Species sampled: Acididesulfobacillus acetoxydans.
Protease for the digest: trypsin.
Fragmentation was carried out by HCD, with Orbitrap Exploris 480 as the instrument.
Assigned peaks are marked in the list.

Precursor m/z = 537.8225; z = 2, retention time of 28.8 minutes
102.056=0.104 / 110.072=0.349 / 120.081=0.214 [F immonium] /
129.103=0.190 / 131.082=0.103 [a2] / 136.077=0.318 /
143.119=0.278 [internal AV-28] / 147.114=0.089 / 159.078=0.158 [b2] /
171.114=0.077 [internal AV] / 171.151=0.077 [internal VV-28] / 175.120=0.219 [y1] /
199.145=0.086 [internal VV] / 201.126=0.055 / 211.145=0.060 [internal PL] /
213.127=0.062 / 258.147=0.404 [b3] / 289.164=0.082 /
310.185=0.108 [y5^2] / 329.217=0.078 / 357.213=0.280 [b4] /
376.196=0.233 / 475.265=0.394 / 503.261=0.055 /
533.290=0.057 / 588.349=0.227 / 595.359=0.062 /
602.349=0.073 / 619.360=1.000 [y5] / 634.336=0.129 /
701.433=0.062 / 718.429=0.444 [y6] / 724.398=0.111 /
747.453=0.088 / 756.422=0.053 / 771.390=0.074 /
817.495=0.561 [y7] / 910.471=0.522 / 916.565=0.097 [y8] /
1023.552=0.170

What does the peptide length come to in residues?
Residue count: 10.

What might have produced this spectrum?
- SAVVVPLFSR	firm
Probable second peptide in the scan: RPELVEADIIVSGGR (3+, m/z 537.64): y3 289.164, y4 376.196, y5 475.265, y6 588.349, b5 595.359, y7 701.433, b6 724.398, b8 910.471, b9 1023.552